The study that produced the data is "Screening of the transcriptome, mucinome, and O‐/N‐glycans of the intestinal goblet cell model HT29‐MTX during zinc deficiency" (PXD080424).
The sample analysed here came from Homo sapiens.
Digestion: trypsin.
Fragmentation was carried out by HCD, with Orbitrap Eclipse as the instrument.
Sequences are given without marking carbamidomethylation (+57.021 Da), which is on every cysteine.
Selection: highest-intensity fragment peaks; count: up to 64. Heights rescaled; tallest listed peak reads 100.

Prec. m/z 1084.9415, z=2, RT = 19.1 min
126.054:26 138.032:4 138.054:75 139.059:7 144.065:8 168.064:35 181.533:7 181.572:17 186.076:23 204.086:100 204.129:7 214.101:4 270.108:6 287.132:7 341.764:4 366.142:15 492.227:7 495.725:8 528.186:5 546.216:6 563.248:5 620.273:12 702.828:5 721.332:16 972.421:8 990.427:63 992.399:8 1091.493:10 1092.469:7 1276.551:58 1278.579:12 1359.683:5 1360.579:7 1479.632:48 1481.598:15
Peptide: N[+892.3172]ATPGDTGAGCQK
Confidence in the match: 90%
Mods: an N-glycan of composition HexNAc2Hex3 on N1
Monoisotopic mass: 2167.8686 Da
Bond coverage: 5 of 12
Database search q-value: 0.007
Measured neutral mass: 2167.868 Da
Residues the ladder does not order: N1-A2, P4-D6, G8-A9, G10-K13
Interpreted peaks: 138.054 [ox HexNAc fragment], 139.059 [ox HexNAc fragment isotope], 144.065 [ox HexNAc fragment], 168.064 [ox HexNAc-2H2O], 186.076 [ox HexNAc-H2O], 204.086 [ox HexNAc], 270.108 [b3-NH3], 287.132 [b3], 366.142 [ox HexHexNAc], 492.227 [y4], 495.725 [y10 2+], 528.186 [ox Hex2HexNAc], 620.273 [y6], 721.332 [y7], 972.421 [y10-H2O], 990.427 [y10], 1091.493 [y11], 1276.551 [Y0], 1479.632 [Y1]